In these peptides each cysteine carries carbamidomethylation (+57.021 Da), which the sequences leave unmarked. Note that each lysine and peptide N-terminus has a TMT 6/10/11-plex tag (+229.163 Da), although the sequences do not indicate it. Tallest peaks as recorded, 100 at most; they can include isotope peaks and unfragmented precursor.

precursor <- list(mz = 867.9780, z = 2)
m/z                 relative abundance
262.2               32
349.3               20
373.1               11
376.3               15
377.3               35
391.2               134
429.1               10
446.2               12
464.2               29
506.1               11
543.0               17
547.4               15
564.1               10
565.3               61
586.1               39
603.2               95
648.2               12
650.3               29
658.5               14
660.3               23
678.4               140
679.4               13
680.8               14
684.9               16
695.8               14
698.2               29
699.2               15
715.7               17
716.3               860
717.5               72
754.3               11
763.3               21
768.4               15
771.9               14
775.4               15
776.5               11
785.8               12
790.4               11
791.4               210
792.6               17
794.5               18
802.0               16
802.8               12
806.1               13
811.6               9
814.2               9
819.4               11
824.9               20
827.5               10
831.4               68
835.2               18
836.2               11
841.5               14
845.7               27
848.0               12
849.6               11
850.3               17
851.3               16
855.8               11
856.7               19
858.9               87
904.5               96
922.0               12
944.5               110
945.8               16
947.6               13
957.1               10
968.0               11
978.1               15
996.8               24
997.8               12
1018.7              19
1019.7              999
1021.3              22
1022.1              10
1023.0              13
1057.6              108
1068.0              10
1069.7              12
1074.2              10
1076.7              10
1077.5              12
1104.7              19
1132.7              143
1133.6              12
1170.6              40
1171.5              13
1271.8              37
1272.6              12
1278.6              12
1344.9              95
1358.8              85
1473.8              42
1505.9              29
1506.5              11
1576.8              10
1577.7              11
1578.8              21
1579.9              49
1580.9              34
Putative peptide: FSTLIIDIPDESR
Confidence: 99%
Elemental formula: C75[13C]4H128N17[15N]O25 | Error: +0.7 ppm | Intensity explained: 78% | Cleavages seen: 10 of 12 | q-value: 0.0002
Fragment matches:
- 262.2: y2
- 391.2: y3
- 603.2: y5
- 716.3: y6
- 831.4: y7
- 944.5: y8
- 1057.6: y9
- 1170.6: y10
- 1271.8: y11
- 1358.8: y12
- 377.3: b1
- 464.2: b2
- 565.3: b3
- 678.4: b4
- 791.4: b5
- 904.5: b6
- 1019.7: b7
- 1132.7: b8
- 1344.9: b10
- 1473.8: b11
- 698.2: y6-H2O
- 660.3: b4-H2O
- 349.3: a1
- 650.3: a4
- 763.3: a5
- 858.9: p-H2O(2+)
- 679.4: b4 M+1
- 699.2: y6-H2O M+1
- 717.5: y6 M+1
- 1133.6: b8 M+1
- 1171.5: y10 M+1
- 1272.6: y11 M+1

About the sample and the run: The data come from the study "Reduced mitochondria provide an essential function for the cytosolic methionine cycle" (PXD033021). The biological material was derived from Paratrimastix pyriformis. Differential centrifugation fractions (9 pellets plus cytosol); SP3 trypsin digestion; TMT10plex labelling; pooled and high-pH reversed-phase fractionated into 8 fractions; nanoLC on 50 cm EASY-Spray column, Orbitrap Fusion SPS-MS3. Sample details: material: cells; tmt channels: differential centrifugation subcellular fractions (LOPIT). Proteins were proteolysed with trypsin. Acquisition: CID on Orbitrap Fusion. Fragment m/z values are accurate only to about 0.5.